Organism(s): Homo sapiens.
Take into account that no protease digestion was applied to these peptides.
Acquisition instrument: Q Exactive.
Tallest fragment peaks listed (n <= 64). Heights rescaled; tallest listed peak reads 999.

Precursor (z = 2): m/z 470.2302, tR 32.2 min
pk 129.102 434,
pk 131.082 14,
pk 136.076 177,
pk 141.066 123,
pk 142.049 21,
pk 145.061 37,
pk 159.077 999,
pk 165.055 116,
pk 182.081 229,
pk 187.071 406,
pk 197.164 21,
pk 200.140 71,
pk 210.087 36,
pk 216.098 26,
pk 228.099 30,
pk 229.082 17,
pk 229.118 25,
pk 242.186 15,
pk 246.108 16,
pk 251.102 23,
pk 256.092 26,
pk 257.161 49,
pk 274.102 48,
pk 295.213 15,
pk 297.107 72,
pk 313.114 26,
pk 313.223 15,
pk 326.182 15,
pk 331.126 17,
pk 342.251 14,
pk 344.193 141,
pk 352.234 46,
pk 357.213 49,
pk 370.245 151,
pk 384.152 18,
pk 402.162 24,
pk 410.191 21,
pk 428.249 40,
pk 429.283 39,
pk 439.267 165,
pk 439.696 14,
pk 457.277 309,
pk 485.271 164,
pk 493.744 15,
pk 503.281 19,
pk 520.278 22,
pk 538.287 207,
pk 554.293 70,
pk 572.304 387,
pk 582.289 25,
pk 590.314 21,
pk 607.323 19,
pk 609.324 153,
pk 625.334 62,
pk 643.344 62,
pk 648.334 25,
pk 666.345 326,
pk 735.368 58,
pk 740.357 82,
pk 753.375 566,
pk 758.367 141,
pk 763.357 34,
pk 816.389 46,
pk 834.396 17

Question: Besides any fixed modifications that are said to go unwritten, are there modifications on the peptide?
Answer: No reportable modification.

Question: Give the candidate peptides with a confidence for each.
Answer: DASGAKLDY, probability 90%

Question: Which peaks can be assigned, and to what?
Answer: 136.076: imm. Y, 145.061: internal-SG, 159.077: a2, 182.081: y1, 187.071: b2, 200.140: internal-AK, 216.098: internal-ASG, 229.118: internal-LD, 242.186: internal-KL, 246.108: a3, 256.092: b3-H2O, 257.161: internal-GAK, 274.102: b3, 297.107: y2, 313.114: b4-H2O, 313.223: internal-AKL, 331.126: b4, 344.193: internal-SGAK, 357.213: internal-KLD, 370.245: internal-GAKL, 384.152: b5-H2O, 402.162: b5, 410.191: y3, 428.249: internal-AKLD, 520.278: y4-H2O, 538.287: y4, 609.324: y5, 625.334: b7-H2O, 643.344: b7, 648.334: y6-H2O, 666.345: y6, 735.368: y7-H2O, 740.357: b8-H2O, 753.375: y7, 758.367: b8

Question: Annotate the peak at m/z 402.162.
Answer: The ion b5 gives the peak at m/z 402.162; it corresponds to the first 5 residues (DASGA), charge 1+.